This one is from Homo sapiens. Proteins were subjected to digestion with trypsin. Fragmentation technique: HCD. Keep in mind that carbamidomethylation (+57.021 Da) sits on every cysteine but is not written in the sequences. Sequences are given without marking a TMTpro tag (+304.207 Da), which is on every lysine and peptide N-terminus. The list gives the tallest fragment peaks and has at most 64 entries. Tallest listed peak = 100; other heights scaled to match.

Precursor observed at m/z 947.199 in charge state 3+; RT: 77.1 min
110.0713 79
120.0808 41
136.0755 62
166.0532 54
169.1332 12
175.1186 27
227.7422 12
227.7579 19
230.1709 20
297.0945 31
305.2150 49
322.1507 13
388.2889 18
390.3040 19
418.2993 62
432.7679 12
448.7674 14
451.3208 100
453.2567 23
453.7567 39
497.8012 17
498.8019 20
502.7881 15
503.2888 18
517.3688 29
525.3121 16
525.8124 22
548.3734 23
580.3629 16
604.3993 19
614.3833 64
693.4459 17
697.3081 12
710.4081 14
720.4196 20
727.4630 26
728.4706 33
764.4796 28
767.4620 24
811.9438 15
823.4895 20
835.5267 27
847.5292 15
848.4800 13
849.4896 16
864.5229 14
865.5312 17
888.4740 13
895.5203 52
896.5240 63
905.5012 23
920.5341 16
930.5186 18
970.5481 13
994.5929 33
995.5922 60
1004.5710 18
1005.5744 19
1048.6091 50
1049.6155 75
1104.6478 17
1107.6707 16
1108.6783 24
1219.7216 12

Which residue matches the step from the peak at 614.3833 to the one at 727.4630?
They sit 113.0797 apart, and that matches leucine or isoleucine (L/I) (residue mass 113.0841).

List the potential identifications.
IVSYQVIGEDNVAVPSHLYK
Estimated probability: 99%
Runners-up: none close

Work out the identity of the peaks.
imm. H 110.0713 | imm. Y 136.0755 | cleaved tag 305.2150 | internal-PSH 322.1507 | a1 390.3040 | b1 418.2993 | y4(2+) 432.7679 | y1 451.3208 | b2 517.3688 | b3 604.3993 | y2 614.3833 | y3 727.4630 | b4 767.4620 | y4 864.5229 | b5 895.5203 | b6 994.5929 | y6 1048.6091 | b7 1107.6707